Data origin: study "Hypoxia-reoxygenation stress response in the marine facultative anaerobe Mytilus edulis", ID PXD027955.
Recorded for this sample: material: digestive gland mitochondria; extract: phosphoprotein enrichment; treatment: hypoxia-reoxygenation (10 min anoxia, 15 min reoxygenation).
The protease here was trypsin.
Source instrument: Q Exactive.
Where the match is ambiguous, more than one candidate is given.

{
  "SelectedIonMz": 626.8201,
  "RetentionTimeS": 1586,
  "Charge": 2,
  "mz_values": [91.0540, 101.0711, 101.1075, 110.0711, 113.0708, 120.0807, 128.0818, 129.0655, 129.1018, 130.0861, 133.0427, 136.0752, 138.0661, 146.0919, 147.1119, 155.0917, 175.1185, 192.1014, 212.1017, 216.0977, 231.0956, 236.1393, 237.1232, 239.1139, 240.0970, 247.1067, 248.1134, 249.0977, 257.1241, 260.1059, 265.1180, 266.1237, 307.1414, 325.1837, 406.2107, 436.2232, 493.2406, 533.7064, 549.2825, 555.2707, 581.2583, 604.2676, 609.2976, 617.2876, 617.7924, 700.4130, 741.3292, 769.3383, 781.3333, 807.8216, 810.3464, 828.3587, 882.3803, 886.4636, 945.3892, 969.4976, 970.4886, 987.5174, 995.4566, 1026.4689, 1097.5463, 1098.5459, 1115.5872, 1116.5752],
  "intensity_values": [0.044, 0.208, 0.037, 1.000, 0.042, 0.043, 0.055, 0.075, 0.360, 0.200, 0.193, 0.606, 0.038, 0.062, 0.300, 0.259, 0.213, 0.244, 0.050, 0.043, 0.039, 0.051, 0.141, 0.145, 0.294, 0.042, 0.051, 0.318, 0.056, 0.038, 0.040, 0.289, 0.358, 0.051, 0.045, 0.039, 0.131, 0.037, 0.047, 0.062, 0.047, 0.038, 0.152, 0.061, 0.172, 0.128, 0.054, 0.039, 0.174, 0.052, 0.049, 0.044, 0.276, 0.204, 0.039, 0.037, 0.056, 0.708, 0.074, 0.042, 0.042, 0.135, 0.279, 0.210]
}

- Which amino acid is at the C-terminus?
  Residue: arginine (R).

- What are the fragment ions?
  - y1 +R, 175.1185
- y6, 700.4130
- y8 +GE, 886.4636
- y9 +T, 987.5174
- y10 +Q, 1115.5872
- b2 +HQ, 266.1237
- y9-H2O, 969.4976
- y9-NH3, 970.4886
- y10-NH3, 1098.5459
- y10-H2O(2+), 549.2825
- b2-H2O, 248.1134
- b2-NH3, 249.0977
- immonium Q, 101.0711
- immonium H, 110.0711

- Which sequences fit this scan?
  HQTGENLGLQR
Confidence: confident
Other contenders: -
Likely co-fragmented peptide: QQITC[Carbamidomethyl]QSVC[Carbamidomethyl]K (2+, m/z 626.29): y1 147.1119, b2 257.1241, y2 307.1414, y3 406.2107, y4 493.2406, y6 781.3333, y7 882.3803, y8 995.4566